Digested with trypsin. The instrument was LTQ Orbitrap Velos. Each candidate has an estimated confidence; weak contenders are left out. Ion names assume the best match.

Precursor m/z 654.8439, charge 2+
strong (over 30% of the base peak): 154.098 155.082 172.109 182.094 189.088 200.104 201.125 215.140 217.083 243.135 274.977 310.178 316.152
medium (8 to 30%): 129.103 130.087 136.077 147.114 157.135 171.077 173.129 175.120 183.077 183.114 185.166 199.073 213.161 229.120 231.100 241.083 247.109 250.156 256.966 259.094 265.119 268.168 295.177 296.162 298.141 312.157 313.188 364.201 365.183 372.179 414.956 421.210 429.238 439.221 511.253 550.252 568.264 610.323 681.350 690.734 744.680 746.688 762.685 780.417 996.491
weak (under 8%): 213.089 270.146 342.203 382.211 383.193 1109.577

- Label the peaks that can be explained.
    147.11 y1 +K
  310.18 y2 +Y
  439.22 y3 +E
  568.26 y4 +E
  681.35 y5 +L
  780.42 y6 +V
  996.49 y8 +SE
  1109.58 y9 +I
  200.10 b2 +QA
  313.19 b3 +I
  129.10 y1-H2O
  130.09 y1-NH3
  421.21 y3-H2O
  550.25 y4-H2O
  182.09 b2-H2O
  183.08 b2-NH3
  295.18 b3-H2O
  296.16 b3-NH3
  382.21 b4-H2O
  383.19 b4-NH3
  511.25 b5-H2O
  610.32 b6-H2O
  172.11 a2
  298.14 int(SEV-H2O)
  316.15 int(SEV)
  342.20 int(EVL)
  372.18 int(LEE)
  429.24 int(ISEV)
  136.08 immonium Y

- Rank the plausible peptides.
  * QAISEVLEEYK, 99%